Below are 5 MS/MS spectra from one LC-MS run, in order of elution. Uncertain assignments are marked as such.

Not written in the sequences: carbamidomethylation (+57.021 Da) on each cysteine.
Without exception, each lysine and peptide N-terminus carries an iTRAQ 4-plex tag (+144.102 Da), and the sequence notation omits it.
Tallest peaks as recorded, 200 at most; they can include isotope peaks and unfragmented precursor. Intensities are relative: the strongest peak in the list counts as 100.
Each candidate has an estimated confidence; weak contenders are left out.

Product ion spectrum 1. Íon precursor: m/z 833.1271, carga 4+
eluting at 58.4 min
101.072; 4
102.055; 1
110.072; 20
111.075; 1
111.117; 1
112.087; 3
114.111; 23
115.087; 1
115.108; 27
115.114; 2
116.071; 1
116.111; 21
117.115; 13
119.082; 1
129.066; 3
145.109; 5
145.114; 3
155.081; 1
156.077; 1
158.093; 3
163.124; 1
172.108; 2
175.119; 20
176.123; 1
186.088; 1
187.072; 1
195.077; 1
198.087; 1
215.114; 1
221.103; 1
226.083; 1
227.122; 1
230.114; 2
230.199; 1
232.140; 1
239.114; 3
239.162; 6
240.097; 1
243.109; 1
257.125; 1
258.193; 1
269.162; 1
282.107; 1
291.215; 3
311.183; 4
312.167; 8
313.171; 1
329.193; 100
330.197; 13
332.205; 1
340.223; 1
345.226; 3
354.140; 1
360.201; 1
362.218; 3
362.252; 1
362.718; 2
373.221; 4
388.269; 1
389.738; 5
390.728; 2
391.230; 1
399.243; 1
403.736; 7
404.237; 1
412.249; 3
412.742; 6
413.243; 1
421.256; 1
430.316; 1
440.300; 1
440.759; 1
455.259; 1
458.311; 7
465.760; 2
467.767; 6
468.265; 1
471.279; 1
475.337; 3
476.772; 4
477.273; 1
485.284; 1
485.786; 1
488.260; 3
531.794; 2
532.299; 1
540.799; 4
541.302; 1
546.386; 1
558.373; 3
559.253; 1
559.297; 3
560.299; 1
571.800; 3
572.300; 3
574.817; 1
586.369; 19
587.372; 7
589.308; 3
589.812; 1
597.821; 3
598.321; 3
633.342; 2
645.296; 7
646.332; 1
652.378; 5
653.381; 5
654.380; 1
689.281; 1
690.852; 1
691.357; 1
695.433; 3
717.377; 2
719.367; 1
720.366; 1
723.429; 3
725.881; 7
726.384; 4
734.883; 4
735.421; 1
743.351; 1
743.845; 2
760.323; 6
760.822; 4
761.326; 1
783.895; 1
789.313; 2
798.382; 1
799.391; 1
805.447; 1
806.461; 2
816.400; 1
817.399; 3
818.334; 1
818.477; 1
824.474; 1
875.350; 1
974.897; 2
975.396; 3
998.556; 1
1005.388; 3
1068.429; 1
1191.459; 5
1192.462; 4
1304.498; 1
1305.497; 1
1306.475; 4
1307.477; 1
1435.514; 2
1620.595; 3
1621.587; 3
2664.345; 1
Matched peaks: 329.193 is y3+, 115.108 is tag reporter, 114.111 is tag reporter, 116.111 is tag reporter, 110.072 is Imm-H, 175.119 is y1+, 586.369 is b4+, 330.197 is y3+ iso1, 117.115 is tag reporter, 312.167 is y3-NH3+, 458.311 is b3+, 587.372 is b4+ iso1, 403.736 is b6-H2O++, 645.296 is y7+, 467.767 is b7-H2O++, 760.323 is y8+, 412.742 is b6++, 145.109 is whole tag, 101.072 is Imm-Q, 476.772 is b7++, 540.799 is b8++, 311.183 is y3-H2O+, 362.218 is b5++, 158.093 is y1-NH3+, 723.429 is b5+, 598.321 is b9++ iso1, 695.433 is a5+, 597.821 is b9++, 345.226 is b2+, 975.396 is y19++ iso1, 239.114 is internal-HT, 558.373 is a4+, 589.308 is b9-NH3++, 112.087 is Imm-R-NH3, 974.897 is y19++, 230.114 is internal-TQ, 362.718 is b5++ iso1, 633.342 is b10++, 531.794 is b8-H2O++, 806.461 is b6-H2O+, 115.114 is tag reporter, 313.171 is y3-NH3+ iso1, 468.265 is b7-H2O++ iso1, 102.055 is Imm-E, 559.253 is y11++, 430.316 is a3+, 215.114 is y2-NH3+, 761.326 is y8+ iso1, 719.367 is b12++, 440.300 is b3-H2O+, 824.474 is b6+, 541.302 is b8++ iso1, 258.193 is b1+, 691.357 is b11++ iso1, 230.199 is a1+, 690.852 is b11++, 404.237 is b6-H2O++ iso1, 413.243 is b6++ iso1, 243.109 is internal-QN, 221.103 is internal-HT-H2O, 176.123 is y1+ iso1, 232.140 is y2+, 187.072 is internal-AD, 532.299 is b8-H2O++ iso1, 111.075 is Imm-H iso1, 589.812 is b9-NH3++ iso1, 477.273 is b7++ iso1, 155.081 is internal-PG, 257.125 is internal-QQ, 186.088 is internal-NA
Call: LSLQHTQQNADGQEDGESERNSDGSGDPGR at M+1
Confidence in the match: high, 98%
Modified residues: only the fixed ones | Monoisotopic mass: 3327.4706 Da

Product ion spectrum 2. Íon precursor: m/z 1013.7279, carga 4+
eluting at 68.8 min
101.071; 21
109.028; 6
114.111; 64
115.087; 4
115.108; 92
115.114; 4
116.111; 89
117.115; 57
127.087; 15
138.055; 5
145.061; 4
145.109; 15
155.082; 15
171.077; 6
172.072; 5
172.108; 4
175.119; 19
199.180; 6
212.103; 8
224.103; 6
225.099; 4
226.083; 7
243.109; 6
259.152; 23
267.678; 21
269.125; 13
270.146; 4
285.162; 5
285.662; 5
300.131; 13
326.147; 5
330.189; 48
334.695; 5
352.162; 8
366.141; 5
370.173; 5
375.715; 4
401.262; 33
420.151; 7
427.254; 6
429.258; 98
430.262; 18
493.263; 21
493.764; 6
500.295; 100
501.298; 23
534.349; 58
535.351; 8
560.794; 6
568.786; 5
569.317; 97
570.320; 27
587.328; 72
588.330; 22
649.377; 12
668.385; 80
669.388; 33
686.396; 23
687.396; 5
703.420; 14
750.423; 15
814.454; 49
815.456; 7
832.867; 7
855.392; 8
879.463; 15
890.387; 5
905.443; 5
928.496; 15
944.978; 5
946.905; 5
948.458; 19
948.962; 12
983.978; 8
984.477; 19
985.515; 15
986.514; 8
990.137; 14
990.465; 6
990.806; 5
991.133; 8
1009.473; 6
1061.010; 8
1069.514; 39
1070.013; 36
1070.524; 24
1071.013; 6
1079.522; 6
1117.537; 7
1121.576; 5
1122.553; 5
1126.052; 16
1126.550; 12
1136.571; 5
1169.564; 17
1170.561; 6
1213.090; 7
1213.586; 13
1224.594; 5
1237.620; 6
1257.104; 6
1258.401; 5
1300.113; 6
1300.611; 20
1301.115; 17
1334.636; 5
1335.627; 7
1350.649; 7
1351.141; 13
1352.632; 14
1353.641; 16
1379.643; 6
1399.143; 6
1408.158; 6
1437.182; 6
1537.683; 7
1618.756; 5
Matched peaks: 500.295 is b4+, 429.258 is b3+, 569.317 is b5-H2O+, 115.108 is tag reporter, 116.111 is tag reporter, 668.385 is b6-H2O+, 587.328 is b5+, 114.111 is tag reporter, 534.349 is y3+, 117.115 is tag reporter, 814.454 is b7+, 330.189 is b2+, 1069.514 is y18-H3PO4++, 1070.013 is y18-H3PO4++ iso1, 669.388 is b6-H2O+ iso1, 401.262 is a3+, 570.320 is b5-H2O+ iso1, 1070.524 is y18-H3PO4++ iso2, 259.152 is b1+, 686.396 is b6+, 501.298 is b4+ iso1, 588.330 is b5+ iso1, 267.678 is y3++, 101.071 is Imm-Q, 1300.611 is y23-H3PO4++ iso1, 175.119 is y1+, 984.477 is y16-H3PO4++ iso1, 948.458 is y15-H3PO4++, 430.262 is b3+ iso1, 1169.564 is y20-H3PO4++, 1301.115 is y23-H3PO4++ iso2, 1126.052 is y19-H3PO4++, 1353.641 is y11+ iso1, 145.109 is whole tag, 879.463 is y6+, 928.496 is b8+, 155.082 is internal-GP, 750.423 is y5+, 985.515 is b9+, 127.087 is internal-GP-CO, 1352.632 is y11+, 1351.141 is y24-H3PO4++ iso1, 269.125 is internal-NGP, 300.131 is internal-QNG, 1213.586 is y21-H3PO4++ iso1, 649.377 is y4+, 948.962 is y15-H3PO4++ iso1, 1126.550 is y19-H3PO4++ iso1, 212.103 is internal-GPG, 535.351 is y3+ iso1, 986.514 is b9+ iso1, 983.978 is y16-H3PO4++, 815.456 is b7+ iso1, 1350.649 is y24-H3PO4++, 1213.090 is y21-H3PO4++, 1537.683 is y13-NH3+, 1335.627 is y11-NH3+, 1300.113 is y23-H3PO4++, 243.109 is internal-QN, 905.443 is y14-NH3++, 687.396 is b6+ iso1, 1136.571 is y9+, 568.786 is y9++, 1121.576 is b11-H2O+, 1334.636 is y11-H2O+, 172.072 is internal-NG, 370.173 is internal-PGGGT, 326.147 is internal-NGPG, 375.715 is y5++, 145.061 is internal-SG, 115.114 is tag reporter
Call: NAVASVQNGPGGGTSSSSIGNAS[Phospho]KSDESGAEETDKSR at M+1
Confidence in the match: low, 55%
Other candidates: NAVASVQNGPGGGTSSSSIGNASKS[Phospho]DESGAEETDKSR at M+1 (very low, 35%); NAVASVQNGPGGGTSSSSIGNASKSDES[Phospho]GAEETDKSR at M+1 (very low, 5%)

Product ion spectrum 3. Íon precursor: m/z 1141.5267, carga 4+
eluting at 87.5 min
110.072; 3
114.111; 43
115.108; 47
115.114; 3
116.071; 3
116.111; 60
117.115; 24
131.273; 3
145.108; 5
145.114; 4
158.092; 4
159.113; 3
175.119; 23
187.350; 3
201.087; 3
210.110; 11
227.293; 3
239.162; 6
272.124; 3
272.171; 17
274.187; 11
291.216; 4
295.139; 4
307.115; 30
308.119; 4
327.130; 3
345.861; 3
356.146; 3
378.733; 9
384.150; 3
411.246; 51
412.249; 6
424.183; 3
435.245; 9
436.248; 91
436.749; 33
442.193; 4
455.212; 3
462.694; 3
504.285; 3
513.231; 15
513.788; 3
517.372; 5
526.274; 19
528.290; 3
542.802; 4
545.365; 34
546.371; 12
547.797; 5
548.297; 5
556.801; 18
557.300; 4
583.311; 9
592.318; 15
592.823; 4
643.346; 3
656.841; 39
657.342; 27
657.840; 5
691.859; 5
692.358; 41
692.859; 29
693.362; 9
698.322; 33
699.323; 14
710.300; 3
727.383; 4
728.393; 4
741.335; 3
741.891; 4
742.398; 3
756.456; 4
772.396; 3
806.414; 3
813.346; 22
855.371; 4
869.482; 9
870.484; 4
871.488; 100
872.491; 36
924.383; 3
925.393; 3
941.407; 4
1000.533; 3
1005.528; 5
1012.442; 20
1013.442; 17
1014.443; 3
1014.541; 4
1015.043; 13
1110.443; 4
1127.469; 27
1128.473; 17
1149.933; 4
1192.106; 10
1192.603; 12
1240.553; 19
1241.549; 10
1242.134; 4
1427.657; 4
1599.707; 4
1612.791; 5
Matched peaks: 871.488 is b6+, 436.248 is b6++, 116.111 is tag reporter, 411.246 is y3+, 115.108 is tag reporter, 114.111 is tag reporter, 692.358 is b12++, 656.841 is b11++, 872.491 is b6+ iso1, 545.365 is b3+, 436.749 is b6++ iso1, 698.322 is y6+, 692.859 is b12++ iso1, 1127.469 is y10+, 657.342 is b11++ iso1, 117.115 is tag reporter, 175.119 is y1+, 813.346 is y7+, 1012.442 is y9+, 526.274 is y4+, 1240.553 is y11+, 556.801 is b9++, 1013.442 is y9+ iso1, 1128.473 is y10+ iso1, 513.231 is internal-PGSAEA, 592.318 is b10++, 699.323 is y6+ iso1, 1015.043 is b17++ iso1, 546.371 is b3+ iso1, 1192.603 is b20++ iso1, 274.187 is y2+, 1192.106 is b20++, 1241.549 is y11+ iso1, 378.733 is b5++, 693.362 is b12++ iso2, 583.311 is b10-H2O++, 412.249 is y3+ iso1, 145.108 is whole tag, 548.297 is b9-H2O++ iso1, 517.372 is a3+, 1005.528 is b17-H2O++, 547.797 is b9-H2O++, 657.840 is b11++ iso2, 941.407 is y8+, 1110.443 is y10-NH3+, 741.891 is b13++, 557.300 is b9++ iso1, 592.823 is b10++ iso1, 1014.541 is b17++, 442.193 is internal-PGSAE, 756.456 is b5+, 158.092 is y1-NH3+, 742.398 is b13++ iso1, 924.383 is y8-NH3+, 925.393 is y8-NH3+ iso1, 1014.443 is y9+ iso2, 806.414 is b14++, 110.072 is Imm-H, 424.183 is internal-PNDP, 356.146 is internal-PEE, 384.150 is internal-NDPG, 327.130 is internal-PND, 115.114 is tag reporter, 272.124 is internal-AEA, 462.694 is y8-NH3++, 455.212 is internal-PEEV, 201.087 is internal-AE
Call: GAKPNDPGSAEAVEGSKPEEVGSEQGDS[Phospho]VLDAQDGDDHVR at M+2
Confidence in the match: low, 50%
Other candidates: GAKPNDPGSAEAVEGSKPEEVGS[Phospho]EQGDSVLDAQDGDDHVR at M+2 (low, 40%); GAKPNDPGSAEAVEGSKPEEVGS[Phospho]EQ[Deamidated]GDSVLDAQDGDDHVR at M+1 (very low, 5%)

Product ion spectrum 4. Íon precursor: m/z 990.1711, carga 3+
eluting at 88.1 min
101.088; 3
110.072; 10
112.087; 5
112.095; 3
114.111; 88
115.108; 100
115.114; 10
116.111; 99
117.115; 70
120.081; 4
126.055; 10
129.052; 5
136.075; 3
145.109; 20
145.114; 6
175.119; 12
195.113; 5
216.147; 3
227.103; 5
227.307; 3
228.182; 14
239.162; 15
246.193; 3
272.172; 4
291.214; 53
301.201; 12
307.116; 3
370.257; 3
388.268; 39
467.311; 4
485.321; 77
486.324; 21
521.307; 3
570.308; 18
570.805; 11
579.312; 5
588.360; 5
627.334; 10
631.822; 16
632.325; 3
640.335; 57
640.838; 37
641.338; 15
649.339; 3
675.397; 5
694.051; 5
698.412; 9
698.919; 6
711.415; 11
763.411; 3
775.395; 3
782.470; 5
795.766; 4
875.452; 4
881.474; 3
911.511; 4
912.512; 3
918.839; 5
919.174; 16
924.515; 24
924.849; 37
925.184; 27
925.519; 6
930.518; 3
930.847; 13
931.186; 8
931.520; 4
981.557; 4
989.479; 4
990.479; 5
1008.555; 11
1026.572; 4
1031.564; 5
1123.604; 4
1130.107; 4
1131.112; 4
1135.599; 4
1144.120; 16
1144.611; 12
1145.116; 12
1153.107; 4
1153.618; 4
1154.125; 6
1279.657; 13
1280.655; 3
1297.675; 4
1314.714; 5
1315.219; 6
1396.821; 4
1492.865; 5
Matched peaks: 115.108 is tag reporter, 116.111 is tag reporter, 114.111 is tag reporter, 485.321 is y3+, 117.115 is tag reporter, 291.214 is y1+, 388.268 is y2+, 486.324 is y3+ iso1, 145.109 is whole tag, 570.308 is b9-H3PO4++, 711.415 is y5+, 570.805 is b9-H3PO4++ iso1, 627.334 is b5-H3PO4+, 115.114 is tag reporter, 698.412 is y10++, 698.919 is y10++ iso1, 782.470 is internal-PPPAFK, 1492.865 is y11+, 112.087 is Imm-R-NH3, 588.360 is internal-PAFK, 120.081 is Imm-F, 467.311 is y3-H2O+, 216.147 is b1+, 370.257 is y2-H2O+
Call: AAS[Phospho]RDQLRDAS[Phospho]PPPAFKPEPPK at M+1
Confidence in the match: fairly high, 90%
Modified residues: phosphorylation on S3 and phosphorylation on S11 | Monoisotopic mass: 2966.4782 Da

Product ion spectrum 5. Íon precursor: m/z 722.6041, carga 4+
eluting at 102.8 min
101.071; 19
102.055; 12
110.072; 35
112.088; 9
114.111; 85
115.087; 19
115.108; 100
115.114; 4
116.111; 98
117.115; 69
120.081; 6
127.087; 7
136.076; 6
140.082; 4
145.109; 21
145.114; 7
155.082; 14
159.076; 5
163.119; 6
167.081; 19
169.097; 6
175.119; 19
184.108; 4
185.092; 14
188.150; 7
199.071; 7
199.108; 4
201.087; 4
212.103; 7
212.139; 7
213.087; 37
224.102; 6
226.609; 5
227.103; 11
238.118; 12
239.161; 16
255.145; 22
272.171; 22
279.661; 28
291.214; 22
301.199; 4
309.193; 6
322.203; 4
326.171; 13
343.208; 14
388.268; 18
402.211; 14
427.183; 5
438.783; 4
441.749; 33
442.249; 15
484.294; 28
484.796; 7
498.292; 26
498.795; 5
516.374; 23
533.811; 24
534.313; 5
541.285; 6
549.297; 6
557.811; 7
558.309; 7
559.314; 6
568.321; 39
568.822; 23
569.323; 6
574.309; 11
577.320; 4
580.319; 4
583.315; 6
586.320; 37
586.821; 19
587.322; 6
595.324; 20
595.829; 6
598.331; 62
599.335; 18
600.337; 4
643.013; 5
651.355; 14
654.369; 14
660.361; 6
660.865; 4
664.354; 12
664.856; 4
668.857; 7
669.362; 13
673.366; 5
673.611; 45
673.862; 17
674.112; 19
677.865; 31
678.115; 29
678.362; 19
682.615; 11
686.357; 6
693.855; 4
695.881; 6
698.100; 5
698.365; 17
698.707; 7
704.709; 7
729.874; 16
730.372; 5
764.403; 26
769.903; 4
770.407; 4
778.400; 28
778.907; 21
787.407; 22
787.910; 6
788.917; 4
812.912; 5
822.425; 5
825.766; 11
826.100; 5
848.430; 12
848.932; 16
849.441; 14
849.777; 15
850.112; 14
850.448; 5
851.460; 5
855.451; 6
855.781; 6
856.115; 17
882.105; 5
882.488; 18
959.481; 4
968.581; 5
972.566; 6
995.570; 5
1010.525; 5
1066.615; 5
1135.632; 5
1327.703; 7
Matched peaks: 115.108 is tag reporter, 116.111 is tag reporter, 114.111 is tag reporter, 117.115 is tag reporter, 598.331 is y6+, 568.321 is b10-H3PO4++, 586.320 is y12-H3PO4++, 441.749 is b7++, 279.661 is b4++, 778.400 is y16-H3PO4++, 764.403 is y8-H3PO4+, 498.292 is b8++, 533.811 is b9++, 568.822 is b10-H3PO4++ iso1, 255.145 is y2-NH3+, 272.171 is y2+, 145.109 is whole tag, 778.907 is y16-H3PO4++ iso1, 175.119 is y1+, 586.821 is y12-H3PO4++ iso1, 882.488 is b7+, 599.335 is y6+ iso1, 729.874 is y15-H3PO4++, 442.249 is b7++ iso1, 654.369 is b5-NH3+, 402.211 is b3+, 343.208 is y3+, 102.055 is Imm-E, 112.088 is Imm-R-NH3, 557.811 is y11-H3PO4++, 558.309 is y11-H3PO4++ iso1, 188.150 is a1+, 686.357 is y14-H3PO4++, 541.285 is b4-NH3+, 660.361 is b12-H3PO4++, 695.881 is b13-H3PO4++, 569.323 is b10-H3PO4++ iso2, 587.322 is y12-H3PO4++ iso2, 1135.632 is b10-H3PO4+, 730.372 is y15-H3PO4++ iso1, 534.313 is b9++ iso1, 995.570 is b8+, 1066.615 is b9+, 498.795 is b8++ iso1, 600.337 is y6+ iso2, 660.865 is b12-H3PO4++ iso1, 580.319 is y6-H2O+, 115.114 is tag reporter
Call: AADRLPNLAS[Phospho]PSAEGPPRPS[Phospho]PGTAPR at M+1
Confidence in the match: fairly high, 95%
Modified residues: phosphorylation on S10 and phosphorylation on S20 | Monoisotopic mass: 2885.3708 Da

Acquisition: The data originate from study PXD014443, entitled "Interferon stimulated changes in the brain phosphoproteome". Source species: Mus musculus. Conditions of this sample: material: primary astrocytes; extract: singly phosphorylated peptides; fraction: 2. Protease for the digest: trypsin. The spectra were recorded on Q Exactive.